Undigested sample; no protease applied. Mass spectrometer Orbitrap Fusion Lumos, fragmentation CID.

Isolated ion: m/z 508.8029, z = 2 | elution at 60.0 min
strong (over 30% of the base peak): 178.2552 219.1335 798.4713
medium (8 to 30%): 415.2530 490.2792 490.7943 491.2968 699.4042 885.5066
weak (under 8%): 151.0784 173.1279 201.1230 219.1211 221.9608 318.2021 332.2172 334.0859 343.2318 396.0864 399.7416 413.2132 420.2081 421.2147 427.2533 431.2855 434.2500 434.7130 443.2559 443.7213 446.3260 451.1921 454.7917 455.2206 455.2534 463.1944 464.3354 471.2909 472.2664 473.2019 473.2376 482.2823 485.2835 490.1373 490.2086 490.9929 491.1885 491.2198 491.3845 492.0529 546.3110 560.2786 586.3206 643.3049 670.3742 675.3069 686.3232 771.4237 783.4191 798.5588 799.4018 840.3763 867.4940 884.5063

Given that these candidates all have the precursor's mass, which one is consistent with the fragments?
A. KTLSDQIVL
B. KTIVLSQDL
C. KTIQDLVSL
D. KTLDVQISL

Selected: C, KTIQDLVSL. Matched b and y ions stand at 3 for A, 3 for B, 12 for C and 7 for D.

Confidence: high
Peaks accounted for: y2 +SL 219.1335 | y3 +V 318.2021 | y4 +L 431.2855 | y5 +D 546.3110 | b3 +KTI 343.2318 | b4 +Q 471.2909 | b5 +D 586.3206 | b6 +L 699.4042 | b7 +V 798.4713 | b7²⁺ 399.7416 | b8 +S 885.5066 | b8²⁺ 443.2559 | y2-H2O 201.1230 | b8-H2O 867.4940 | b8-H2O²⁺ 434.2500